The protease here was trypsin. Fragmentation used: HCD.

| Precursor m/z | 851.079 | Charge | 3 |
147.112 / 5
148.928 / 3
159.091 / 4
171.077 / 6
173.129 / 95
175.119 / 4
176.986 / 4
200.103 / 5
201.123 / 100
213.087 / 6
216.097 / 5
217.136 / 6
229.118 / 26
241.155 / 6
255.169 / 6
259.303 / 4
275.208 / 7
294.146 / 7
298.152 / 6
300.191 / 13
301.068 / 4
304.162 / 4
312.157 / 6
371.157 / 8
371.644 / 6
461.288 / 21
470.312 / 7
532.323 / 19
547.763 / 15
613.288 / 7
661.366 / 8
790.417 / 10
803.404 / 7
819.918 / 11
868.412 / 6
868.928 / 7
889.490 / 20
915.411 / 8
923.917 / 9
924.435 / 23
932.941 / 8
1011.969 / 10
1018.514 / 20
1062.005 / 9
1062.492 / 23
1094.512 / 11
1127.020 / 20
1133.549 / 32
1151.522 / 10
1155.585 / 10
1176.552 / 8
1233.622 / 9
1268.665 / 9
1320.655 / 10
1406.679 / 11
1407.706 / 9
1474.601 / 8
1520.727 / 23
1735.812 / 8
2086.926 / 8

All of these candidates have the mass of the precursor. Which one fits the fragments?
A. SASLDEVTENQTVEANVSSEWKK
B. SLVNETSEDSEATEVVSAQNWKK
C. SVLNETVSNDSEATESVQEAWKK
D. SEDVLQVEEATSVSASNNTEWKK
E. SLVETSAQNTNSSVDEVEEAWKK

E, which is SLVETSAQNTNSSVDEVEEAWKK. Ion types: b and y; matched: 3 for A, 5 for B, 6 for C, 3 for D and 16 for E.

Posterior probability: 99%
Fragment ions: 147.112 = y1; 159.091 = immonium W; 173.129 = a2; 200.103 = int. AQ; 201.123 = b2; 216.097 = int. NT; 229.118 = int. VE; 275.208 = y2; 300.191 = b3; 461.288 = y3; 532.323 = y4; 661.366 = y5; 790.417 = y6; 868.412 = y15++; 889.490 = y7; 923.917 = y16-NH3++; 1018.514 = y8; 1062.005 = y19++; 1133.549 = y9; 1406.679 = y12; 1520.727 = y13; 1735.812 = y15